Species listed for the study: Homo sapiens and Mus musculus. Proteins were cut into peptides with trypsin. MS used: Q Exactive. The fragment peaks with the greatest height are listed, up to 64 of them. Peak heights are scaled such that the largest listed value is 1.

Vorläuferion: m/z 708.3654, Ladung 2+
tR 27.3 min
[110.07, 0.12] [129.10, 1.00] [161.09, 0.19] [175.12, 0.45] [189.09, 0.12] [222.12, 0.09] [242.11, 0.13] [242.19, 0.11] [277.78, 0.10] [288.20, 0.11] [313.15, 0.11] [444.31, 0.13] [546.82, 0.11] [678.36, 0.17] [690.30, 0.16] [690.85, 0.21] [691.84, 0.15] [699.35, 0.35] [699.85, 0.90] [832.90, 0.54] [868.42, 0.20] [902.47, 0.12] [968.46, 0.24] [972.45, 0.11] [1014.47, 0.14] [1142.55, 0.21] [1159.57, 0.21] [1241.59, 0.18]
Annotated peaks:
y1 175.12
y2 288.20
y3 444.31
y7 902.47
y9 1159.57
y9-NH3 1142.55
b5-H2O++ 313.15
parent-NH3++ 699.85
ID: KQQEEEAERLR, probability 99%
Molecular formula: C57H98N20O22
Precursor mass error: -0.1 ppm
Explained intensity: 34%
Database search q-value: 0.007
Neutral mass: 1414.716 Da